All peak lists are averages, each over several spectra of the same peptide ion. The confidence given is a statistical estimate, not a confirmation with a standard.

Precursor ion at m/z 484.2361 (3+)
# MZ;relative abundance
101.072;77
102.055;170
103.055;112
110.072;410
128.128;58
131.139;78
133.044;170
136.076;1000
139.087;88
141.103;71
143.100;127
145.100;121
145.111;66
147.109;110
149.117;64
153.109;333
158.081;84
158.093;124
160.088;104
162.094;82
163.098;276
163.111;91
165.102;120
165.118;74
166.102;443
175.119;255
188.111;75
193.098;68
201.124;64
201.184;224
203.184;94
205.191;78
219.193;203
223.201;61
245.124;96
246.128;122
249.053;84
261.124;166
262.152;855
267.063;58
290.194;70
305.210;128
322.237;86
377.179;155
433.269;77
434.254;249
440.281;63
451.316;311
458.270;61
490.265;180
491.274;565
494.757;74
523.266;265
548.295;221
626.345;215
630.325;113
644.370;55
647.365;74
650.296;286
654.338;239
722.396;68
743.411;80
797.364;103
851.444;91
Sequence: [+304.2054]-EGYFC[+57.0215]LDSR
Conf.: very high
Other possibilities: none
Theoretical neutral mass: 1449.6865 Da
Share of listed intensity explained: 44%
Bond coverage: 8 of 8
Protein match: Glutamine--tRNA ligase (glnS, P00962)
Residues: 522-530
Protein's organism: Escherichia coli
Annotation:
102.06	Imm-E
133.04	Imm-C(cam)
136.08	Imm-Y
158.09	y1-NH3
175.12	y1
245.12	y2-NH3
262.15	y2
305.21	cleaved tag
377.18	y3
434.25	b1
490.27	y4
491.27	b2
626.35	a3
650.30	y5
654.34	b3
797.36	y6

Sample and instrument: Sample species: Escherichia coli. Fragmentation by HCD.